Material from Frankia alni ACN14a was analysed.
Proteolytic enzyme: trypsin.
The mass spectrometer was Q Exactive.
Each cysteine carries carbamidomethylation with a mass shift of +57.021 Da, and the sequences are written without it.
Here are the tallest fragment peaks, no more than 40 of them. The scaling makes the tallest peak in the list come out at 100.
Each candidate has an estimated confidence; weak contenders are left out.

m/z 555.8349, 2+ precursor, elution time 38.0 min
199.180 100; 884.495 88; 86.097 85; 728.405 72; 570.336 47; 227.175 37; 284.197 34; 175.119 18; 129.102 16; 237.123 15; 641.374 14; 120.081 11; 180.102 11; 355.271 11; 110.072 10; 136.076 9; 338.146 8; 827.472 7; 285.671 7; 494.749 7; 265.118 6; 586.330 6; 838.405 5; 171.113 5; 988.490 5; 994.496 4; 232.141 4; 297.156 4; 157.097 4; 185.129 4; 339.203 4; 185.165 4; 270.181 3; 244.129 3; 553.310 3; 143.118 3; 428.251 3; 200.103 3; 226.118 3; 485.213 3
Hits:
- LIGVSAPAAVGR - firm, 99%
Elemental formula: C49H87N15O14
Matched intensity: 81%
Bonds covered: 7 of 11
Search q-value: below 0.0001
Taxon: Frankia alni
Measured neutral mass: 1109.655 Da
Order taken from the database: P7-V10
Explained peaks: 199.180 a2, 884.495 y10, 86.097 Imm-L/I, 728.405 y8, 570.336 y6, 227.175 b2, 284.197 b3, 175.119 y1, 129.102 int. GV-CO, 641.374 y7, 827.472 y9, 285.671 y6++, 171.113 int. IG, 232.141 y2, 157.097 int. GV, 339.203 int. PAAV, 270.181 int. IGV, 244.129 int. GVS, 553.310 y6-NH3, 143.118 int. IG-CO, 226.118 int. GVS-H2O